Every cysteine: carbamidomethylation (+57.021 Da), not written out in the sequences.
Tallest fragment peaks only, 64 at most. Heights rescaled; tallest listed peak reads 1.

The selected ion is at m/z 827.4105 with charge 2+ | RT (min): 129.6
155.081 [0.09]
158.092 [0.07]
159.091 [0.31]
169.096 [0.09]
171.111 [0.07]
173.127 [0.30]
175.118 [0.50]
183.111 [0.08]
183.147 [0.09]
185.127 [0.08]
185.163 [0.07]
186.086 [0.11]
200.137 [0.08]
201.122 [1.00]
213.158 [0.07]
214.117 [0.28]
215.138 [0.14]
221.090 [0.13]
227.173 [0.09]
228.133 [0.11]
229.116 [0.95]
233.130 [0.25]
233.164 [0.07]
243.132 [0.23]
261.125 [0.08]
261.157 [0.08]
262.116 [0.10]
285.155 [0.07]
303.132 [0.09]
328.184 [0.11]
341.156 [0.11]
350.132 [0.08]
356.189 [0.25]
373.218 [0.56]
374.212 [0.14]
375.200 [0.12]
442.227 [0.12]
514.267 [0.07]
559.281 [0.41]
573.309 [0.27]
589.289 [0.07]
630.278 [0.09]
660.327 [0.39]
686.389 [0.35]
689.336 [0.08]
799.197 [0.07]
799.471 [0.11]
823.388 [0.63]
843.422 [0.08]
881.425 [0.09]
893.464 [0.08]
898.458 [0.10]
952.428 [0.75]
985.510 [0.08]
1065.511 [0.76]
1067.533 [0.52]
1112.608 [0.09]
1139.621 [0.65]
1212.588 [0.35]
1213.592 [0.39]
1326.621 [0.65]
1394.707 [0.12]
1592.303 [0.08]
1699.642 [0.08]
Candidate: DLVNFLEYTGEPTR
P(correct): 99%
Calculated monoisotopic mass: 1652.8046 Da | Error: +1.1 ppm | Explained intensity: 63% | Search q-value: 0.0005 | Observed mass: 1652.806 Da | Stretches of unproven order: D1-L2, G10-E11, P12-T13
Fragment annotation:
- y1, 175.118
- y3, 373.218
- y5, 559.281
- y6, 660.327
- y7, 823.388
- y8, 952.428
- y9, 1065.511
- y10, 1212.588
- y11, 1326.621
- b2, 229.116
- b3, 328.184
- b4, 442.227
- b5, 589.289
- y1-NH3, 158.092
- y3-NH3, 356.189
- a2, 201.122
- int. LV-CO, 185.163
- int. LV, 213.158
- int. VN, 214.117
- int. LE-CO, 215.138
- int. FL-CO, 233.164
- int. LE, 243.132
- int. FL, 261.157
- int. NF, 262.116
- int. NFL, 375.200
- y10 13C, 1213.592

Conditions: The protein sample was treated with trypsin for digestion. Spectra from Q Exactive, fragmentation method HCD.